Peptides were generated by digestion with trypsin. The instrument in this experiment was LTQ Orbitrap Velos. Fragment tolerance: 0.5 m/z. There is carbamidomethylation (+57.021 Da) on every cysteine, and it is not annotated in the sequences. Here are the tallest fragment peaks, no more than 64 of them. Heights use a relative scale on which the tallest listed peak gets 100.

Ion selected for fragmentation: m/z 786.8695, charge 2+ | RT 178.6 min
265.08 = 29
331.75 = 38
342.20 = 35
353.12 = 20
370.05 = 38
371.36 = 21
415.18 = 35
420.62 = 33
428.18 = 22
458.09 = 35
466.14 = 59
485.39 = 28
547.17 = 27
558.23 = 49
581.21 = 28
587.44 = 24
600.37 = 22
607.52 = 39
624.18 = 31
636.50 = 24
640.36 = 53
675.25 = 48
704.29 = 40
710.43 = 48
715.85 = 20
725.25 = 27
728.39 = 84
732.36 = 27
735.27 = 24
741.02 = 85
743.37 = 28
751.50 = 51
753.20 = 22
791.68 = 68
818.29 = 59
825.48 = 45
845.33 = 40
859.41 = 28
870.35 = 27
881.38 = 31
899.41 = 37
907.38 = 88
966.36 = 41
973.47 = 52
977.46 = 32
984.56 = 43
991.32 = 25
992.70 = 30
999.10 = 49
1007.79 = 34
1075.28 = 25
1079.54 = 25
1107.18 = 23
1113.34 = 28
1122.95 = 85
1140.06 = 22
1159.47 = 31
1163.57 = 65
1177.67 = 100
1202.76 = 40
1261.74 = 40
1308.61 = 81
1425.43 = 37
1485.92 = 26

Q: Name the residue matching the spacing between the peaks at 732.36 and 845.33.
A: Peak-to-peak difference 112.97; matches leucine or isoleucine (L/I), residue mass 113.08.

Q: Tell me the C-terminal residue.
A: Phenylalanine (F)

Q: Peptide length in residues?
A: The peptide is 14 residues long.

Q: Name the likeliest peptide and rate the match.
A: LADNCTGLQGFMVF
How sure: 99%
Could also be: -

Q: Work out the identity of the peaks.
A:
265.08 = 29 [y2]
331.75 = 38 [none]
342.20 = 35 [none]
353.12 = 20 [none]
370.05 = 38 [none]
371.36 = 21 [none]
415.18 = 35 [none]
420.62 = 33 [none]
428.18 = 22 [none]
458.09 = 35 [none]
466.14 = 59 [none]
485.39 = 28 [none]
547.17 = 27 [none]
558.23 = 49 [none]
581.21 = 28 [none]
587.44 = 24 [none]
600.37 = 22 [y5]
607.52 = 39 [none]
624.18 = 31 [none]
636.50 = 24 [none]
640.36 = 53 [none]
675.25 = 48 [b6]
704.29 = 40 [none]
710.43 = 48 [y6-H2O]
715.85 = 20 [none]
725.25 = 27 [none]
728.39 = 84 [y6]
732.36 = 27 [b7]
735.27 = 24 [none]
741.02 = 85 [none]
743.37 = 28 [none]
751.50 = 51 [none]
753.20 = 22 [none]
791.68 = 68 [none]
818.29 = 59 [none]
825.48 = 45 [none]
845.33 = 40 [b8]
859.41 = 28 [none]
870.35 = 27 [none]
881.38 = 31 [none]
899.41 = 37 [none]
907.38 = 88 [none]
966.36 = 41 [none]
973.47 = 52 [b9]
977.46 = 32 [none]
984.56 = 43 [none]
991.32 = 25 [none]
992.70 = 30 [none]
999.10 = 49 [none]
1007.79 = 34 [none]
1075.28 = 25 [none]
1079.54 = 25 [none]
1107.18 = 23 [none]
1113.34 = 28 [none]
1122.95 = 85 [none]
1140.06 = 22 [none]
1159.47 = 31 [y10]
1163.57 = 65 [none]
1177.67 = 100 [b11]
1202.76 = 40 [none]
1261.74 = 40 [none]
1308.61 = 81 [b12]
1425.43 = 37 [none]
1485.92 = 26 [none]

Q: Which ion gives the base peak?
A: The ion at m/z 1177.67 is b11, corresponding to the first 11 residues (LADNCTGLQGF), charge 1+.

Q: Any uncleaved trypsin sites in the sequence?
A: No, none.

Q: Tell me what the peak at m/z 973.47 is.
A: The annotation at m/z 973.47 is b9, which stands for the first 9 residues (LADNCTGLQ), charge 1+.

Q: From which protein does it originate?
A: Tubulin alpha chain (CGC21_33110, A0A504X7U4), residues 3138 to 3151; it is shared, with other genes numbering 3.